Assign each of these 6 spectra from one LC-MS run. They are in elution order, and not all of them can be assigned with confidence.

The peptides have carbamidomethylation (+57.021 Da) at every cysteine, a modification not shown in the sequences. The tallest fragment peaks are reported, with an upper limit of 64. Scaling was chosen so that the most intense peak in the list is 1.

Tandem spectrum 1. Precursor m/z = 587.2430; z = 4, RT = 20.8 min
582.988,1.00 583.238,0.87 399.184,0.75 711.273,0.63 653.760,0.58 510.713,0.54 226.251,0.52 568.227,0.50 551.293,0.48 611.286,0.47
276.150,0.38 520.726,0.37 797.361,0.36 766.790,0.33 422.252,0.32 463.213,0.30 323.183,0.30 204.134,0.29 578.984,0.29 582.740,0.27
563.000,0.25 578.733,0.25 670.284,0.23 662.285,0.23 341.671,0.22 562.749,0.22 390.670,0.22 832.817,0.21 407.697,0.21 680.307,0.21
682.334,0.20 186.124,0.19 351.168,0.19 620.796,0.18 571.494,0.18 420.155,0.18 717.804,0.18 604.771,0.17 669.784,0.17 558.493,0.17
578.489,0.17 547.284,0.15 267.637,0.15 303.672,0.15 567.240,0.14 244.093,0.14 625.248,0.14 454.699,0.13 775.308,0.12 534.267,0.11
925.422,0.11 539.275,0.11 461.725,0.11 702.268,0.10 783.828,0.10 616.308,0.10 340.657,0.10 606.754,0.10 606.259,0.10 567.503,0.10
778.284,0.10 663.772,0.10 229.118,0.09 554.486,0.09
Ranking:
1) KGHVEMDQDGNN(deam)GGKS(ph)PYM(ox)GK, high, 85%
Modified residues: deamidation on N12, phosphorylation on S16 and oxidation on M19 | Calculated monoisotopic mass: 2344.9454 Da | Precursor mass error: -1.1 ppm | Precursor neutral mass: 2344.943 Da | Residues whose order the peaks leave open: K1-G2, G13-K15, P17-Y18, G20-K21
Peak annotations:
ion	m/z
y(2)	204.134
y(3)	351.168
y(5)	611.286
y(6)	778.284
y(9)^2	510.713
y(10)^2	568.227
y(11)^2	625.248
y(12)^2	653.760
y(13)^2	711.273
y(14)^2	775.308
y(15)^2	832.817
b(2)	186.124
b(3)	323.183
b(4)	422.252
b(5)	551.293
b(5)^2	276.150
b(6)	682.334
b(6)^2	341.671
b(7)	797.361
b(7)^2	399.184
b(8)	925.422
b(8)^2	463.213
b(9)^2	520.726
b(11)^2	606.259
b(12)^2	663.772
y(5)-64	547.284
y(6)-98	680.307
y(6)-98^2	340.657
y(9)-98^2	461.725
y(12)-98^2	604.771
y(13)-98^2	662.285
y(13)-18^2	702.268
y(14)-17^2	766.790
y(15)-98^2	783.828
b(5)-17	534.267
b(5)-17^2	267.637
b(7)-17^2	390.670
b(8)-17^2	454.699
parent-98^4	562.749
parent-18^4	582.740
parent-17^4	582.988
internal-VE	229.118
internal-DQ	244.093
parent-98^4+i	563.000
parent-17^4+i	583.238

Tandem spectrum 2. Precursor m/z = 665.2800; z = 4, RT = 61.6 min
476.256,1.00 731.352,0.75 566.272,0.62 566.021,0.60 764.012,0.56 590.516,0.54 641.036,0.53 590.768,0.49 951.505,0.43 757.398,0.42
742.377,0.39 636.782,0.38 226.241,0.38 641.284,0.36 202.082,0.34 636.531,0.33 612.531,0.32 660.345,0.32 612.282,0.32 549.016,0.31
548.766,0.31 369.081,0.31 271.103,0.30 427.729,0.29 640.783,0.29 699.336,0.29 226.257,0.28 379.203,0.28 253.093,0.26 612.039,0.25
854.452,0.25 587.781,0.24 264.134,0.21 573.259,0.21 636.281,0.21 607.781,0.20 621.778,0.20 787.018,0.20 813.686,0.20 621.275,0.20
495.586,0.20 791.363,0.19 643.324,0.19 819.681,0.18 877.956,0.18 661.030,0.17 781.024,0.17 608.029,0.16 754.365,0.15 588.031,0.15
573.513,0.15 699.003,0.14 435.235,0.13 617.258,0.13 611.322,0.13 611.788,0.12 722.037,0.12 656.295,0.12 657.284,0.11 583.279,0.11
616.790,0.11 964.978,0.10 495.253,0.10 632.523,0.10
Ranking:
1) NSS(ph)PPS(ph)PLHPAASHS(ph)PPPPQPYR, low, 60%
2) NSS(ph)PPS(ph)PLHPAAS(ph)HSPPPPQPYR, very low, 25%
Same sequence; the site is what is uncertain.
Precursor neutral mass: 2657.091 Da
Peak annotations, assuming the first:
ion	m/z
y(3)	435.235
y(5)	660.345
y(6)	757.398
y(6)^2	379.203
y(7)	854.452
y(7)^2	427.729
y(8)	951.505
y(8)^2	476.256
y(14)^2	791.363
y(20)^3	764.012
y(20)^4	573.259
y(21)^3	819.681
b(2)	202.082
b(3)	369.081
y(5)-17	643.324
y(14)-98^2	742.377
b(3)-98	271.103
parent-98^4	640.783
y(20)^4+i	573.513
parent-98^4+i	641.036
parent-98^4+2i	641.284

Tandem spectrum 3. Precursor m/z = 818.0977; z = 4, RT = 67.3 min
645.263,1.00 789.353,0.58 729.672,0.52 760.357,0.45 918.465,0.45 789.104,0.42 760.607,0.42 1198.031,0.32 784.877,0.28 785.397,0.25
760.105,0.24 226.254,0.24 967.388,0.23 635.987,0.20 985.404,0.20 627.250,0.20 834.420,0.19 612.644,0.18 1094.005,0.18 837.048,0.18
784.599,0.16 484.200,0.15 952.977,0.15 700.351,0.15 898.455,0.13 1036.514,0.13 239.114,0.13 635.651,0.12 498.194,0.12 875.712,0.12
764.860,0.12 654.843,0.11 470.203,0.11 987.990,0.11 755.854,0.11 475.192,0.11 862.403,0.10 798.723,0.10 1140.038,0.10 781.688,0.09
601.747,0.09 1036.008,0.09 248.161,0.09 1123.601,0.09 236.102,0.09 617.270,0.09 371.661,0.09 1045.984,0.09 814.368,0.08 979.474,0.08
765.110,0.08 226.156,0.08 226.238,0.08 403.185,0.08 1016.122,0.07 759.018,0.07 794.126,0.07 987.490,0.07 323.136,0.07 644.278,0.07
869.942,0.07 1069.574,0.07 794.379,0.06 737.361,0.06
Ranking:
1) HTSN(deam)GFPS(ph)SSPSS(ph)PAVMEGQPKPTPPEETK, high, 90%
Modified residues: deamidation on N4, phosphorylation on S8 and phosphorylation on S13 | Calculated monoisotopic mass: 3268.3673 Da | Precursor mass error: -1.7 ppm | Precursor neutral mass: 3268.362 Da | Residues whose order the peaks leave open: H1-T2, S3-G5, S8-S10, P11-S13, V16-E18, G19-Q20, P21-K22, P23-T24, P25-E28, T29-K30
Peak annotations:
ion	m/z
y(2)	248.161
y(6)	700.351
y(8)	898.455
y(10)	1123.601
y(12)^2	654.843
y(15)^2	834.420
y(16)^2	869.942
y(17)^2	918.465
y(17)^3	612.644
y(20)^2	1094.005
y(20)^3	729.672
y(24)^3	875.712
b(2)	239.114
b(5)	498.194
b(6)	645.263
b(6)^2	323.136
b(7)^2	371.661
y(18)-98^2	952.977
b(6)-18	627.250
b(10)-98	985.404
a(5)	470.203
a(6)	617.270
internal-PK	226.156

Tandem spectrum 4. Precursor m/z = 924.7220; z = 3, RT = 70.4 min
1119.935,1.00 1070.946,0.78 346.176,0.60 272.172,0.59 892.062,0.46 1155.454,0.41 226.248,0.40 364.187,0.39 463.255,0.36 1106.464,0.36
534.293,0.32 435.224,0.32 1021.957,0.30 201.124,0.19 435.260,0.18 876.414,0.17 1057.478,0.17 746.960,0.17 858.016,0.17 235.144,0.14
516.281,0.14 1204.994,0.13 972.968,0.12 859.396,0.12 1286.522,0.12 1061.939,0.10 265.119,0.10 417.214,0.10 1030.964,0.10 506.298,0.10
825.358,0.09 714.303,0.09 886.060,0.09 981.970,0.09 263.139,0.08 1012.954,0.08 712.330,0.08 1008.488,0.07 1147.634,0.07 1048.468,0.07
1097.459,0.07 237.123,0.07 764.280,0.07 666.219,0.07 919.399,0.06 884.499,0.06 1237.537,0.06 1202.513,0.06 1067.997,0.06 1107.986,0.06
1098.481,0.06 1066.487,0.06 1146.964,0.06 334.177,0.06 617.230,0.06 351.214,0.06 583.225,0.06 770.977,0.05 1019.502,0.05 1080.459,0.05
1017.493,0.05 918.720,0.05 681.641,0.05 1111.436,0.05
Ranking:
1) VTYVAPPRPPS(ph)PVHEGS(ph)EEGSS(ph)PR, moderate, 75%
2) VTYVAPPRPPS(ph)PVHEGS(ph)EEGS(ph)SPR, very low, 5%
Same sequence; the site is what is uncertain.
Precursor neutral mass: 2771.144 Da
Peak annotations, assuming the first:
ion	m/z
y(2)	272.172
y(5)	583.225
y(11)^2	666.219
y(13)^2	764.280
y(19)^2	1119.935
y(20)^2	1155.454
y(21)^2	1204.994
y(22)^2	1286.522
y(22)^3	858.016
b(2)	201.124
b(3)	364.187
b(4)	463.255
b(5)	534.293
b(8)	884.499
y(11)-98^2	617.230
y(19)-98^2	1070.946
y(20)-98^2	1106.464
y(22)-98^2	1237.537
b(3)-18	346.176
b(5)-18	516.281
b(11)-98	1147.634
a(4)	435.260
a(5)	506.298
parent-98^3	892.062
parent-18^3	918.720
internal-YV-28	235.144
internal-TY-28	237.123
internal-YV	263.139
internal-TY	265.119
internal-YVA	334.177
internal-PPR	351.214
internal-TYVA	435.224

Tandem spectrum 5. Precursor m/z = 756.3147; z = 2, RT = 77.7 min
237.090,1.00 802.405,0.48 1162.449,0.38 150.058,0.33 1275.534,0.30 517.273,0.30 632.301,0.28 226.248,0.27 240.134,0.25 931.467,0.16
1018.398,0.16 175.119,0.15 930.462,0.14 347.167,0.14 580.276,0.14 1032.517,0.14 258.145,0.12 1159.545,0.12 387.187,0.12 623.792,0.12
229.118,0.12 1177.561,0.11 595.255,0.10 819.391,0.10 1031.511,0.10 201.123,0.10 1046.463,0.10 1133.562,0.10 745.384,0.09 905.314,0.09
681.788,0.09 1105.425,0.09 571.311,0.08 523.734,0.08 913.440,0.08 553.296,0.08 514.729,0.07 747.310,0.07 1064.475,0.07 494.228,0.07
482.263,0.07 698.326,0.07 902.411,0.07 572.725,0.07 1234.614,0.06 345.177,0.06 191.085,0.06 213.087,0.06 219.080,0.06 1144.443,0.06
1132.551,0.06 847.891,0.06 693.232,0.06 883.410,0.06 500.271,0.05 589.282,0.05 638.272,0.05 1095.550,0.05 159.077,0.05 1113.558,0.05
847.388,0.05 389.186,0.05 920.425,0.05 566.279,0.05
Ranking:
1) KYS(ph)SM(ox)PDISGLSM, low, 50%
2) KYSS(ph)M(ox)PDISGLSM, low, 45%
Same sequence; the site is what is uncertain.
Precursor neutral mass: 1510.615 Da
Peak annotations, assuming the first:
ion	m/z
y(1)	150.058
y(2)	237.090
y(5)	494.228
y(8)	819.391
b(5)	693.232
b(7)	905.314
b(8)	1018.398
b(9)	1105.425
b(10)	1162.449
b(11)	1275.534
b(11)^2	638.272
b(12)^2	681.788
y(2)-18	219.080
y(4)-18	389.186
b(5)-98	595.255
b(8)-98	920.425
b(10)-98	1064.475
b(10)-18	1144.443
b(10)-18^2	572.725
b(11)-98	1177.561
b(11)-98^2	589.282
parent-18^2	747.310
internal-IS	201.123
internal-PD	213.087
internal-DI	229.118
internal-ISG-18	240.134
internal-ISG	258.145
internal-SGLS	345.177

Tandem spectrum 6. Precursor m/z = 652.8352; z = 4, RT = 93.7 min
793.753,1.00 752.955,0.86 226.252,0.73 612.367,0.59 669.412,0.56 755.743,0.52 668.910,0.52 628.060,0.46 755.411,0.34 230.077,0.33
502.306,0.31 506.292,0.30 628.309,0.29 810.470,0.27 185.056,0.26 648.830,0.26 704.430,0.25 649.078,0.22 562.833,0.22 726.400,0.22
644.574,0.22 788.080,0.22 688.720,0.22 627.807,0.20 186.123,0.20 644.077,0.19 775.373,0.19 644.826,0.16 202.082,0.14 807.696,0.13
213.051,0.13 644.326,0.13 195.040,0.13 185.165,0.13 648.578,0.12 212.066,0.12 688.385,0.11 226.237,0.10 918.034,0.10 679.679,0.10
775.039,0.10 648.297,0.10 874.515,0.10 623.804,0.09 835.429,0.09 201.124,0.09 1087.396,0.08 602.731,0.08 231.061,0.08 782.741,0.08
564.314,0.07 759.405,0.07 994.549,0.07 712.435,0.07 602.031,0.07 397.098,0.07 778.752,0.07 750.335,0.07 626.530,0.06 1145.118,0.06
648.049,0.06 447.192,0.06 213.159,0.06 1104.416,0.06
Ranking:
1) DNN(deam)SNNNSKDPALVIPLREPIMR, very low, 30%
2) DNNSN(deam)NNSKDPALVIPLREPIMR, very low, 25%
3) DNNSNN(deam)NSKDPALVIPLREPIMR, very low, 20%
4) DNNSNNN(deam)SKDPALVIPLREPIMR, very low, 20%
Same sequence; the site is what is uncertain.
Precursor neutral mass: 2607.312 Da
Peak annotations, assuming the first:
ion	m/z
y(8)^2	506.292
y(9)^2	562.833
y(10)^2	612.367
y(11)^2	668.910
y(12)^2	704.430
y(13)^2	752.955
y(13)^3	502.306
y(14)^2	810.470
y(15)^2	874.515
y(16)^2	918.034
y(18)^3	688.385
y(19)^3	726.400
y(20)^3	755.411
y(21)^3	793.753
b(2)	230.077
b(10)	1104.416
y(5)-17	628.309
y(8)-17	994.549
b(2)-18	212.066
b(2)-17	213.051
b(10)-17	1087.396
a(2)	202.082
parent-17^4	648.578
internal-LV-28	185.165
internal-LV	213.159
parent-17^4+i	648.830
parent-17^4+2i	649.078
y(11)^2+i	669.412
y(18)^3+i	688.720
y(20)^3+i	755.743

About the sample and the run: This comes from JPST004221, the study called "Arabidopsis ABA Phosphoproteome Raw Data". Source organism: Arabidopsis thaliana. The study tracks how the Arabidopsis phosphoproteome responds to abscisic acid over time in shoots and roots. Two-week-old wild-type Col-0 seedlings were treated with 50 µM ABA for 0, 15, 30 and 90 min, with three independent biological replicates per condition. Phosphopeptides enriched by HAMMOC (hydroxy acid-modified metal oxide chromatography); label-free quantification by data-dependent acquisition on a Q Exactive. The sample: strain: Col-0; genotype: wild type; material: root; treatment: abscisic acid (ABA); dose: 50 µM; time: 0 min; extract: phosphopeptide enrichment (HAMMOC). The proteins underwent trypsin digestion. Instrument: Q Exactive; fragmentation: HCD.